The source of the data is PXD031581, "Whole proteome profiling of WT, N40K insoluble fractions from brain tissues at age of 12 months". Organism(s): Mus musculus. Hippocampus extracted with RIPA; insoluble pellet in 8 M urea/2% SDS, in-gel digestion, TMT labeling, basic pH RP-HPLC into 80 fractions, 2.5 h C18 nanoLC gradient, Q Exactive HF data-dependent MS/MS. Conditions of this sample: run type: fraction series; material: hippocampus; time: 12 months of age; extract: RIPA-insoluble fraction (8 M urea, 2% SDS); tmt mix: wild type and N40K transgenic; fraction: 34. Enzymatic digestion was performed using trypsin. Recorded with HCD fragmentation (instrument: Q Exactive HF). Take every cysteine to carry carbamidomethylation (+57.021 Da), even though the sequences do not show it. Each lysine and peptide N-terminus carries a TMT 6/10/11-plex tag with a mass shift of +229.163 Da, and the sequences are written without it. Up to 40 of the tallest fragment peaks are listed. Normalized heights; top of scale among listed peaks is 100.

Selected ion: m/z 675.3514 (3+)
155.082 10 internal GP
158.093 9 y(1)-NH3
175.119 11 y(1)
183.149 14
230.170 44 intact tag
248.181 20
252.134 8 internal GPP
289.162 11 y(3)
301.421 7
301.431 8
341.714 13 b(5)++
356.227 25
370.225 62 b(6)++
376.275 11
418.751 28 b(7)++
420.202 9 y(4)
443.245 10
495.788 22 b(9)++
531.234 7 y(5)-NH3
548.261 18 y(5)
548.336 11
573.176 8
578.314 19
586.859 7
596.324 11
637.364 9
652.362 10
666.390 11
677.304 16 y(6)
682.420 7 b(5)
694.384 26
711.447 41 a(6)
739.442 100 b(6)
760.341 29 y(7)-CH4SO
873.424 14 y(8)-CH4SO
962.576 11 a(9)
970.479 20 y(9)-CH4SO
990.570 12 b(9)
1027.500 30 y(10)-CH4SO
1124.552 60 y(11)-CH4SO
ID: R(+28.03)GGPGGPPGPLM(+15.99)EQMGGR
P(correct): 60%
Competing matches: R(+28.03)GGPGGPPGP(+15.99)LMEQMGGR [25%]; anything else [15%]
These differ only in where the modification sits.
Species: Mus musculus